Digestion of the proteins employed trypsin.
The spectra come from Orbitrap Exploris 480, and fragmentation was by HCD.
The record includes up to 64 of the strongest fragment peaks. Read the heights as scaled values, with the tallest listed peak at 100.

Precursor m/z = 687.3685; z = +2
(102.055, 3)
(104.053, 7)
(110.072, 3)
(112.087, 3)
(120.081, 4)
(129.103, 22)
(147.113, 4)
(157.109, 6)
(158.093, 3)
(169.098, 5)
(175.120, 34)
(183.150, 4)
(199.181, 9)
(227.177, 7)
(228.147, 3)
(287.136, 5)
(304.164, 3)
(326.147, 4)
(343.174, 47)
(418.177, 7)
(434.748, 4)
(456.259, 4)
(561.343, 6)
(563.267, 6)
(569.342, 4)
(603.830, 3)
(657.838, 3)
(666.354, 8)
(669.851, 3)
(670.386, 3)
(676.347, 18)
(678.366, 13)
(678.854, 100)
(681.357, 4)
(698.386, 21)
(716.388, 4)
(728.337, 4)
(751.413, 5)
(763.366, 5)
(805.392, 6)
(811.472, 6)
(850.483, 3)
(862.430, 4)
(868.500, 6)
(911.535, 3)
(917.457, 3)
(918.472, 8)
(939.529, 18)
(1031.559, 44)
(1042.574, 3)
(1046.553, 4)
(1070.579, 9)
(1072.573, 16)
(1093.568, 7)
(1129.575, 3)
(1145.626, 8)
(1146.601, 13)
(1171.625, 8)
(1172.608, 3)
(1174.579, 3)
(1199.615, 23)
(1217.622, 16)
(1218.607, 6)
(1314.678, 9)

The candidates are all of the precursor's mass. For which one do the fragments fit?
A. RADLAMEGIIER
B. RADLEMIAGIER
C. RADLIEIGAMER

Which one? C, RADLIEIGAMER.

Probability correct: 99%
Peaks accounted for:
  175.120 y1
  304.164 y2
  563.267 y5
  676.347 y6
  805.392 y7
  918.472 y8
  1031.559 y9
  1217.622 y11
  228.147 b2
  343.174 b3
  456.259 b4
  569.342 b5
  698.386 b6
  811.472 b7
  868.500 b8
  434.748 b8^2
  939.529 b9
  1070.579 b10
  1199.615 b11
  157.109 y1-H2O
  158.093 y1-NH3
  287.136 y2-NH3
  418.177 y3-NH3
  326.147 b3-NH3
  681.357 b6-NH3
  850.483 b8-H2O
  911.535 a9
  1042.574 a10
  1171.625 a11
  678.366 precursor-H2O^2
  678.854 precursor-NH3^2
  199.181 internal LI-CO
  227.177 internal LI
  102.055 imm. E
  104.053 imm. M
  112.087 imm. R-NH3